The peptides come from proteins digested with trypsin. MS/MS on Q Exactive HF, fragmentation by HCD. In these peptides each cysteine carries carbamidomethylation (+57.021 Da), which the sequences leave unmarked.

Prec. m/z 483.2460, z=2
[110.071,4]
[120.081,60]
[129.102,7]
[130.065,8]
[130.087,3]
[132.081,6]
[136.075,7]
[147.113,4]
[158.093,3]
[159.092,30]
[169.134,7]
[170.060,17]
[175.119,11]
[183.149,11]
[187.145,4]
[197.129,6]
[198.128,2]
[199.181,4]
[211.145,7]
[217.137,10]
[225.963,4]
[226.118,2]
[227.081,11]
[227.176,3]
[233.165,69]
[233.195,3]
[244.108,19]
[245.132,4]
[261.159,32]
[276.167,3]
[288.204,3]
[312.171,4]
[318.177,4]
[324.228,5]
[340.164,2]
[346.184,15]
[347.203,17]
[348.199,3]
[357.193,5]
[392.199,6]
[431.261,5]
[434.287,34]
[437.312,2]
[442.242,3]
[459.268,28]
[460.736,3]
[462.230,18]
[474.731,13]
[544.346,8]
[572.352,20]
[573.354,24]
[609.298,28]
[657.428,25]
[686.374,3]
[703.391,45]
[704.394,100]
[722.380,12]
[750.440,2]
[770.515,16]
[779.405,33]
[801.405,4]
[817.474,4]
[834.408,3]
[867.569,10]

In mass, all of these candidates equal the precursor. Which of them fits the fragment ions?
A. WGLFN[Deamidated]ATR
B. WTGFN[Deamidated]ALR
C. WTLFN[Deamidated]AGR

A, peptide WGLFN[Deamidated]ATR.

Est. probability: 0.99
Peak annotations:
- F immonium, 120.081
- y1-NH3, 158.093
- W immonium, 159.092
- y1, 175.119
- b2, 244.108
- y2, 276.167
- y3, 347.203
- b3, 357.193
- y4, 462.230
- p-NH3++, 474.731
- y5, 609.298
- y6, 722.380
- y7, 779.405